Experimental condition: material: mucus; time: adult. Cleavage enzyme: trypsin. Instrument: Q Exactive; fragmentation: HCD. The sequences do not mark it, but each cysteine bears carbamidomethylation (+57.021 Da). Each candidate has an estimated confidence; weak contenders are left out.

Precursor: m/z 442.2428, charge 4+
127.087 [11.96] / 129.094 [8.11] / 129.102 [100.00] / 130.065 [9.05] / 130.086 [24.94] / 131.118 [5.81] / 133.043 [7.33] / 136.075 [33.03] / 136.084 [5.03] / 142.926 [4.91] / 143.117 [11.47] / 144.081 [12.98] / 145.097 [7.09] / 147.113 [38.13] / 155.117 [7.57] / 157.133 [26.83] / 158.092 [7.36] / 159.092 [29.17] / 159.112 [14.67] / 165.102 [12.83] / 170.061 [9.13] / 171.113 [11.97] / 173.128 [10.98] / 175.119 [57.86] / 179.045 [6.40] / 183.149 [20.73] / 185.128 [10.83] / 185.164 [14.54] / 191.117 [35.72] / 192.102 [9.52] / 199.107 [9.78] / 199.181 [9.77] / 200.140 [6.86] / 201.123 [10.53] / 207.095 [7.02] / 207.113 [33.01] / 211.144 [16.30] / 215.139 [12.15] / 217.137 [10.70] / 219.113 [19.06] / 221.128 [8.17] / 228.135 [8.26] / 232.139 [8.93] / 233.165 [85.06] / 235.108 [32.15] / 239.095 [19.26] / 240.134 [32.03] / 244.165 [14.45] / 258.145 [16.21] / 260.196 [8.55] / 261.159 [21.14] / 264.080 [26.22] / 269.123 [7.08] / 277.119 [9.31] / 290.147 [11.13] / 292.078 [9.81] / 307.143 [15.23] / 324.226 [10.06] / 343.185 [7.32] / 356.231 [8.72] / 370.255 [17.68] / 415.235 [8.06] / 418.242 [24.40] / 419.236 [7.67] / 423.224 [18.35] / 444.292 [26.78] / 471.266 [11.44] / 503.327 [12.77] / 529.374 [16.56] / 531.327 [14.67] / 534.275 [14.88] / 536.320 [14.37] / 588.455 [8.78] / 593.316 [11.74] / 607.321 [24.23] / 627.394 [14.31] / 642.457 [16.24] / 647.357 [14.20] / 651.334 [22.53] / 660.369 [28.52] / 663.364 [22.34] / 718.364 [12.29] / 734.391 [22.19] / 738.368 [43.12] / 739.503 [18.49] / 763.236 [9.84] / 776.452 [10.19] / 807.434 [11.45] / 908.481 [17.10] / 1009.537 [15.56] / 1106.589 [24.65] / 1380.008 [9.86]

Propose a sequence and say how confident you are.
FAALEKPTTFEIKDR
Confidence: 0.99

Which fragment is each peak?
{"175.12": "y1+", "418.24": "y3+", "531.33": "y4+", "807.43": "y6+", "908.48": "y7+", "1009.54": "y8+", "219.11": "b2+", "290.15": "b3+", "660.37": "b6+", "1106.59": "b10+", "158.09": "y1-NH3+", "471.27": "b9-H2O++", "191.12": "a2+"}

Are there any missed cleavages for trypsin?
1, on the C-terminal side of K13.

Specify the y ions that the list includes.
y1, y3, y4, y6, y7 and y8.

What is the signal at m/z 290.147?
The annotation at m/z 290.147 is b3+, which stands for the first 3 residues (FAA), charge 1+.